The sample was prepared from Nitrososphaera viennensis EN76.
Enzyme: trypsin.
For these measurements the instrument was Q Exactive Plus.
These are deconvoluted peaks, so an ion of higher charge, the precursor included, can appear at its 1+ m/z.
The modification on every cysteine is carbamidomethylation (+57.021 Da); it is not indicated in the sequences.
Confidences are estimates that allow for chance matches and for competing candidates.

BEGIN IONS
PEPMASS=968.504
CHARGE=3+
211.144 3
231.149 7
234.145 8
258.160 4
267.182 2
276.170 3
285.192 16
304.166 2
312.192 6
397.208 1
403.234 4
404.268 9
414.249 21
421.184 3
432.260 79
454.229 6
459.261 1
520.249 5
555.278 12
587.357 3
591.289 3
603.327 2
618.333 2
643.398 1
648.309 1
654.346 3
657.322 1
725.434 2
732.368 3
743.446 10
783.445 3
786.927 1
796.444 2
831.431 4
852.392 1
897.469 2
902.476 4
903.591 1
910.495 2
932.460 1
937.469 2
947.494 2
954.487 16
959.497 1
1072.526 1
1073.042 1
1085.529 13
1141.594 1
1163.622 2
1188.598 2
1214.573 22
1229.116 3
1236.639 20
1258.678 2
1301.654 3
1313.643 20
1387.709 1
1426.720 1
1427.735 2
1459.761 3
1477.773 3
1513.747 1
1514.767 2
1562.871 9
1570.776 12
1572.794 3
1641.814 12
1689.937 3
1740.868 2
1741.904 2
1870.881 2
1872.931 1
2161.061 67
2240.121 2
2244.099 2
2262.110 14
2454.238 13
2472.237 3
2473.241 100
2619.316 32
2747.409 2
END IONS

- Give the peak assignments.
  211.14: int(PL) | 234.15: y2 | 267.18: b3-H2O | 276.17: int(KF) | 285.19: b3 | 312.19: int(PLT) | 397.21: y3 | 404.27: a4 | 414.25: b4-H2O | 421.18: int(PGHE) | 432.26: b4 | 454.23: y4 | 459.26: int(FPLT) | 520.25: int(PGHEV) | 555.28: y5 | 591.29: int(PGHEVA) | 603.33: int(PLTPGH) | 654.35: y6 | 657.32: y12²⁺ | 725.43: b7-H2O | 743.45: b7 | 786.93: b16-H2O²⁺ | 897.47: y8 | 937.47: y9-NH3 | 954.49: y9 | 1072.53: y21-NH3²⁺ | 1085.53: y10 | 1163.62: b11 | 1214.57: y11 | 1301.65: y25-NH3²⁺ | 1313.64: y12 | 1426.72: y13 | 1427.74: y13 iso1 | 1459.76: b15-H2O | 1477.77: b15 | 1513.75: y14 | 1570.78: y15 | 1641.81: y16 | 1689.94: b17 | 2161.06: y21 | 2244.10: y22-H2O | 2262.11: y22 | 2454.24: y24-H2O | 2472.24: y24 | 2619.32: y25 | 2747.41: y26

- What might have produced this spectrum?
  GVKFPLTPGHEVAGSIVEMGDKVTGYSK (prob. 99%)